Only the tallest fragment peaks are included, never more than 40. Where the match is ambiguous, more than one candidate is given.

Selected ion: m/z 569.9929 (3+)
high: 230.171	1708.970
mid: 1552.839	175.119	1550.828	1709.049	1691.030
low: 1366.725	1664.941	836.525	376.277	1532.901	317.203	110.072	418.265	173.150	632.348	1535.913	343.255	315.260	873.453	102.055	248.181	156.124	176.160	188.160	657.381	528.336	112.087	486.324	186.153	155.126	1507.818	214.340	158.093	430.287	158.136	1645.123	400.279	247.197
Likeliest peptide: [+229.1629]-IGQETDK[+229.1629]TTTR - 90%
Mods: a TMT 6/10/11-plex tag on the N-terminus and a TMT 6/10/11-plex tag on K7; Mass error: +0.0 ppm; Explained intensity: 36%; Bond coverage: 6 of 10; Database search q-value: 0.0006; From protein: Nck-associated protein 1 (NCKAP1, Q9Y2A7); Precursor neutral mass: 1706.957 Da
Fragment matches: 102.055 is E immonium, 112.087 is R-NH3 immonium, 158.093 is y1-NH3, 175.119 is y1, 230.171 is cleaved tag, 315.260 is a1, 343.255 is b1, 400.279 is b2, 418.265 is y5++, 528.336 is b3, 657.381 is b4, 873.453 is b6

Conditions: Organism of origin: Homo sapiens. Sample conditions: strain: iPSC line with NKX2-1 GFP and SFTPC tdTomato reporters; material: iPSC-derived alveolar epithelial type 2 cells; genotype: doxycycline-inducible KRAS G12D in AAVS1; extract: whole proteome; tmt mix: doxycycline vs vehicle. The protease used was trypsin. Measured on Q Exactive HF-X. Where isotope peaks gave a fragment's charge, it was converted to its singly charged m/z.